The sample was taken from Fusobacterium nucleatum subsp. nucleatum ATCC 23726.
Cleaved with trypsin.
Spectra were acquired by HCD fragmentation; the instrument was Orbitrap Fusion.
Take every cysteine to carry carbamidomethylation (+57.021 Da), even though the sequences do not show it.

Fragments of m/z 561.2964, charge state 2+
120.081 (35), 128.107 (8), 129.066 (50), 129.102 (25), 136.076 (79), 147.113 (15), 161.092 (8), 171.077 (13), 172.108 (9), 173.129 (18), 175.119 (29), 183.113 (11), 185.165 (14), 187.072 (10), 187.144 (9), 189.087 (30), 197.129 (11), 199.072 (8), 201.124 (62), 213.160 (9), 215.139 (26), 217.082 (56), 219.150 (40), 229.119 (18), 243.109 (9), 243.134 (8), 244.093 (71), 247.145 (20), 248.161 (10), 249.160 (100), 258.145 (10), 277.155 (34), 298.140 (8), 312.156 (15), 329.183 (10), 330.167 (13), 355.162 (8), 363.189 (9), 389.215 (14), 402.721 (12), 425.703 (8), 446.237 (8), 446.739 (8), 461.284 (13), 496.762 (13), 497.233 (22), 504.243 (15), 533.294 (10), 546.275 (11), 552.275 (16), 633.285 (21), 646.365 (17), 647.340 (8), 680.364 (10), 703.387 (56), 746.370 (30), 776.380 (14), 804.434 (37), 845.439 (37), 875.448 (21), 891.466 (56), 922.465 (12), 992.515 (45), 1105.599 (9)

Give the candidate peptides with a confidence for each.
YIVLEDNQK
P(correct): 99%
Other contenders: none in contention

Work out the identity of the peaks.
129.102 (y1-H2O), 136.076 (imm Y), 147.113 (y1), 249.160 (a2), 258.145 (y2-NH3), 277.155 (b2), 389.215 (y3), 504.243 (y4), 633.285 (y5), 746.370 (y6), 845.439 (y7)
Probable co-eluting peptide: GADLSELTSTGGQSAKR (3+), giving 129.066 (b2), 175.119 (y1), 244.093 (b3), 461.284 (y4), 646.365 (y6), 703.387 (y7), 804.434 (y8), 891.466 (y9), 992.515 (y10), 1105.599 (y11)